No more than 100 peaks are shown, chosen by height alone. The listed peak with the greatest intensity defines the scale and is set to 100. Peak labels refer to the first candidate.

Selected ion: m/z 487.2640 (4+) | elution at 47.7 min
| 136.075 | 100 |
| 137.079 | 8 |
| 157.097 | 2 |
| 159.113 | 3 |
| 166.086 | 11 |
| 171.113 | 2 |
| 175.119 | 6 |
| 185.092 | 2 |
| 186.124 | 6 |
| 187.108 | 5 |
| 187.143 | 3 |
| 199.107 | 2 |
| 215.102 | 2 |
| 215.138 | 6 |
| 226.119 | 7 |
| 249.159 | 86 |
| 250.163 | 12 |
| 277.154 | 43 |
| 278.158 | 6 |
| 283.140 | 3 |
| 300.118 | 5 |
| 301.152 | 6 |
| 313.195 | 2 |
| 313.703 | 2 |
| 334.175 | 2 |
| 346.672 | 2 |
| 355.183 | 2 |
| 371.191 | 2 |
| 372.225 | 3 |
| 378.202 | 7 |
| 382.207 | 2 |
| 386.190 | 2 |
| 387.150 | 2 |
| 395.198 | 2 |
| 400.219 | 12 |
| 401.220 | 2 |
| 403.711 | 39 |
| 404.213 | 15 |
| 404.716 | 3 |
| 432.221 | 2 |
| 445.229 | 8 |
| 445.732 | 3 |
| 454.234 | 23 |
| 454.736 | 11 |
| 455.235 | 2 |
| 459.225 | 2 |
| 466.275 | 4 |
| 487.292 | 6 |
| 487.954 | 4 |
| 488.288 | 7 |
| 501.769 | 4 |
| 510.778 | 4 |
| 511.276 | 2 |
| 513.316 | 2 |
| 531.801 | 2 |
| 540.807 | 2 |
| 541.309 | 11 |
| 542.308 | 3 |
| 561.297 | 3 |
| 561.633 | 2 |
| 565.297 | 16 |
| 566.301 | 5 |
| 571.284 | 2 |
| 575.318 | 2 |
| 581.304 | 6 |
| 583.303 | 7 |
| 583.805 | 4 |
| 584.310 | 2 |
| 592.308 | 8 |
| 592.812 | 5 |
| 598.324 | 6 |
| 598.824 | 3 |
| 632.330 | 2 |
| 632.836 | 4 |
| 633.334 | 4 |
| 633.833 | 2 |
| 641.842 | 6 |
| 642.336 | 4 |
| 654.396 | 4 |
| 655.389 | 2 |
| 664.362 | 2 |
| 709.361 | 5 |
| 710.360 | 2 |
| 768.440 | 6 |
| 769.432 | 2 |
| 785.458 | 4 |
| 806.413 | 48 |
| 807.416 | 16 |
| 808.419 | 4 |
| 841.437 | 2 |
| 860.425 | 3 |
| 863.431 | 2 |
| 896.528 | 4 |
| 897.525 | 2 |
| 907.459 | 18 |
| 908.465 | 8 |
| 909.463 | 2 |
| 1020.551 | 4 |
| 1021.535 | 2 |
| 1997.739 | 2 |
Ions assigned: 166.086 = y1, 565.297 = y5, 664.362 = y6, 157.097 = b2, 313.195 = b3, 541.309 = b5, 654.396 = b6, 768.440 = b7, 896.528 = b8, 540.807 = b10++, 598.324 = b11++, 641.842 = b12++, 841.437 = b16++, 561.297 = b16+++, 581.304 = y11-NH3++, 531.801 = b10-H2O++, 632.836 = b12-H2O++, 513.316 = a5, 542.308 = b5 M+1, 561.633 = b16+++ M+1, 566.301 = y5 M+1, 598.824 = b11++ M+1, 633.334 = b12-H2O++ M+1, 633.833 = b12-H2O++ M+2, 897.525 = b8 M+1
Peptide: GVRVELNKPSDSVGKDVF 90%
Molecular formula: C85H140N24O28
Calculated mass: 1945.0269 Da
Share of listed intensity explained: 15%
Cleavages seen: 12 of 17
Taxon: Homo sapiens
Looks chimeric with: YLYLTPQDYKR (3+, m/z 487.26): 175.119 = y1, 277.154 = b2, 466.275 = y3, 709.361 = y5, 806.413 = y6, 907.459 = y7, 1020.551 = y8

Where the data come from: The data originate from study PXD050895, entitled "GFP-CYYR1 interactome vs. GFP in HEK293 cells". Taxonomy: Homo sapiens. Digestion enzyme: trypsin. Fragment spectra were generated by HCD and measured on Q Exactive HF-X.